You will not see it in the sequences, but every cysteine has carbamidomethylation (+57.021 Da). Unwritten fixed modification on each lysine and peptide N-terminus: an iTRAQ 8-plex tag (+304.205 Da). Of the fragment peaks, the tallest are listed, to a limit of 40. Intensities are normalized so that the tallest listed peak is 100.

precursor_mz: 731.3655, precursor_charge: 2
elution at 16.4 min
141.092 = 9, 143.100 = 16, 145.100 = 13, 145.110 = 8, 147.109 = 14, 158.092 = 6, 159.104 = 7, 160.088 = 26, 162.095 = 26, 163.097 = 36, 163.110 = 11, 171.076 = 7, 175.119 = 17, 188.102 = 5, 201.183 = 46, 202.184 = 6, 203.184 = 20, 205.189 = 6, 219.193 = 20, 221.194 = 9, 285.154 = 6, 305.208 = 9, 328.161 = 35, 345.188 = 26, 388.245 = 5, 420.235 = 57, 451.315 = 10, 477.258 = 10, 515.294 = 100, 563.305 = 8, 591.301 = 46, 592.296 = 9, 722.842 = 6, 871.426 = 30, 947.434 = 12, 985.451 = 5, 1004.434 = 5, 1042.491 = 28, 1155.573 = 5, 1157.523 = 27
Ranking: {"DGNPGSDGLP(ox)GR": "more likely than not"}
Neutral mass: 1460.716 Da
Ion assignments:
* 158.092 = y1-NH3
* 171.076 = internal P(ox)G
* 175.119 = y1
* 328.161 = y3-NH3
* 345.188 = y3
* 420.235 = b1
* 477.258 = b2
* 515.294 = y5
* 563.305 = a3
* 591.301 = b3
* 722.842 = prec-NH3^2+
* 871.426 = y9
* 947.434 = b7
* 985.451 = y10
* 1042.491 = y11

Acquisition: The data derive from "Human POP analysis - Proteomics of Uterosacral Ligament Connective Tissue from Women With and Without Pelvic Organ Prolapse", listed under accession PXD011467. The sample originates from Homo sapiens. Sample conditions: material: uterosacral ligament connective tissue. The peptides come from proteins digested with trypsin. The spectra were recorded on Q Exactive.